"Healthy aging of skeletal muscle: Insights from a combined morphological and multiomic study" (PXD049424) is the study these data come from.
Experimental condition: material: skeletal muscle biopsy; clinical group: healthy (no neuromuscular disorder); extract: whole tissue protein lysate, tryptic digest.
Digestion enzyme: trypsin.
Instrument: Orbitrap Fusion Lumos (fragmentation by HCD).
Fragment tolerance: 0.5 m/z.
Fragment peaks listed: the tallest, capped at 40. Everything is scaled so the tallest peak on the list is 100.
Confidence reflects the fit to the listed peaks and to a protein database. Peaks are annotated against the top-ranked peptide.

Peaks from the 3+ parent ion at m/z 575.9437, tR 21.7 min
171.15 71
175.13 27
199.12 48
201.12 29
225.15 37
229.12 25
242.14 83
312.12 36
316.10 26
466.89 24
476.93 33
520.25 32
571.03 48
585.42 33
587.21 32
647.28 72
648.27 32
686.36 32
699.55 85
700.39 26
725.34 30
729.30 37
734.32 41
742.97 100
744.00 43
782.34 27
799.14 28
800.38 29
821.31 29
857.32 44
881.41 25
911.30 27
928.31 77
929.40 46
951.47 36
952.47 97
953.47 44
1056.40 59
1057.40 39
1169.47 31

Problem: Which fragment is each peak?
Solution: 175.13 = y1 +R | 312.12 = y2 +H | 729.30 = y5 +EQC(cam) | 857.32 = y6 +Q | 928.31 = y7 +A | 1056.40 = y8 +Q | 1169.47 = y9 +L | 585.42 = y9++ | 699.55 = y11++ +PM | 466.89 = y11+++ | 742.97 = y12++ +S | 242.14 = b2 +IQ | 911.30 = y7-NH3 | 929.40 = y7 13C | 1057.40 = y8 13C

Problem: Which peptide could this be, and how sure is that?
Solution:
1) IQSPMLQAQEQC(cam)HR: 0.99

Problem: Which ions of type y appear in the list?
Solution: y1, y2, y5, y6, y7, y8, y9, y11 and y12.

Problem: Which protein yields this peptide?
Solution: Obscurin (OBSCN, Q5VST9), residues 6199 to 6212.

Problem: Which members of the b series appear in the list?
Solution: b2.